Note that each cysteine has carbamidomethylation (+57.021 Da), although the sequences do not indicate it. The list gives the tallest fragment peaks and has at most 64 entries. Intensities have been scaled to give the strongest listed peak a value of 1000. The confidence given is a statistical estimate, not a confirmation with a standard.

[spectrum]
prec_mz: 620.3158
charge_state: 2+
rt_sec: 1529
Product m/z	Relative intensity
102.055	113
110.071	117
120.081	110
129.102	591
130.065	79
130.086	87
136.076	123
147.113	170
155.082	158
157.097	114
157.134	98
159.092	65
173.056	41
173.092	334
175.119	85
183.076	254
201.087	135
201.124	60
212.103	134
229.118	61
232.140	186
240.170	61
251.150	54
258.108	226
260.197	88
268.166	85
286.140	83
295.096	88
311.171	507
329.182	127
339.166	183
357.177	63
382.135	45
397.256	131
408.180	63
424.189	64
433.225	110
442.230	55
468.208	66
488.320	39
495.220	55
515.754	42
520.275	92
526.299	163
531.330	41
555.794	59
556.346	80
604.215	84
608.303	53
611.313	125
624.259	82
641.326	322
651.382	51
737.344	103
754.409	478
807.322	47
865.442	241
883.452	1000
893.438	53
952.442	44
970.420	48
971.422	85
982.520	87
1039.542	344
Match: EAGVELDEHLK
Match confidence: 99%
Runners-up: -
Elemental formula: C53H86N14O20
Precursor error: +2.2 ppm
Intensity explained: 69%
Bond coverage: 10 of 10
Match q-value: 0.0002
Source protein: Large ribosomal subunit protein uL10 (rplJ, A0A2A2UBH8)
Protein's organism: Streptomyces albidoflavus
Observed mass: 1238.617 Da
Residues whose order the peaks leave open: none
Peak labels: 147.113 [y1], 260.197 [y2], 397.256 [y3], 526.299 [y4], 641.326 [y5], 754.409 [y6], 883.452 [y7], 442.230 [y7++], 982.520 [y8], 1039.542 [y9], 520.275 [y9++], 555.794 [y10++], 201.087 [b2], 258.108 [b3], 357.177 [b4], 129.102 [y1-H2O], 130.086 [y1-NH3], 865.442 [y7-H2O], 433.225 [y7-H2O++], 183.076 [b2-H2O], 339.166 [b4-H2O], 468.208 [b5-H2O], 102.055 [a1], 173.092 [a2], 329.182 [a4], 611.313 [prec-H2O++], 157.097 [internal GV], 201.124 [internal VE-CO], 229.118 [internal VE], 251.150 [internal HL], 286.140 [internal GVE], 382.135 [internal DEH], 495.220 [internal LDEH], 110.071 [H immonium]

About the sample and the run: Enzyme used for proteolysis: trypsin. For these measurements the instrument was Orbitrap Exploris 480 and fragmentation was done by HCD.